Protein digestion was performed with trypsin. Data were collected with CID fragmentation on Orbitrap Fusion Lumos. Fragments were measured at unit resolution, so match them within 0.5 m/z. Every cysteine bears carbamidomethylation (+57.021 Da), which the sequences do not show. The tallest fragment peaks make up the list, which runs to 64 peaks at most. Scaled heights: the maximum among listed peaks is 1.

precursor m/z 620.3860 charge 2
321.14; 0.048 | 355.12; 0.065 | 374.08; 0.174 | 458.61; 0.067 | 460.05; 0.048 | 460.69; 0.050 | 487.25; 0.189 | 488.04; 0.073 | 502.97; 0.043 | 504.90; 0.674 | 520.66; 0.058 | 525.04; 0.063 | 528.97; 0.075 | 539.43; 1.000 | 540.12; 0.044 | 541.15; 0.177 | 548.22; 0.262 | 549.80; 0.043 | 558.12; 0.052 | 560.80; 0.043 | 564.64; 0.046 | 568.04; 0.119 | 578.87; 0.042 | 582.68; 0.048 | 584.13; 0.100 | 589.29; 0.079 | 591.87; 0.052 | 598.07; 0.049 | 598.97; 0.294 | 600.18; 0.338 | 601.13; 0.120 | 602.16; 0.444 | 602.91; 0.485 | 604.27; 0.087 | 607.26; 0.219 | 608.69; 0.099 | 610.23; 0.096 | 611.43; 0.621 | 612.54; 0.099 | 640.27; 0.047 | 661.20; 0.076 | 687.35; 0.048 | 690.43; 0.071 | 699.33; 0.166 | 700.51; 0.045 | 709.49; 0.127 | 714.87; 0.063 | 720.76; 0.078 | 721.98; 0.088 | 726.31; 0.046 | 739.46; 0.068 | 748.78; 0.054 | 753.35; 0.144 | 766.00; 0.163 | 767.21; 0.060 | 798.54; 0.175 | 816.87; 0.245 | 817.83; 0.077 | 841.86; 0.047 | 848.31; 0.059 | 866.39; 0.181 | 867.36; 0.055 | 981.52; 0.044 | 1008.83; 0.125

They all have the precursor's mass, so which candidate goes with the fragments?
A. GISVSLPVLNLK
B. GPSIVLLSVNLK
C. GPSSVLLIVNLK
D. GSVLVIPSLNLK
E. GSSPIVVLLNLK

Which one? E, GSSPIVVLLNLK. The number of matched b and y ions is 5 for A, 6 for B, 6 for C, 6 for D and 13 for E.

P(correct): 0.99
What each peak is: 374.08 = y3; 487.25 = y4; 504.90 = y9++; 539.43 = y10-H2O++; 541.15 = b6; 548.22 = y10++; 600.18 = y5; 601.13 = y5 isotope; 611.43 = precursor-H2O++; 640.27 = b7; 699.33 = y6; 700.51 = y6 isotope; 753.35 = b8; 798.54 = y7; 848.31 = b9-H2O; 866.39 = b9; 867.36 = b9 isotope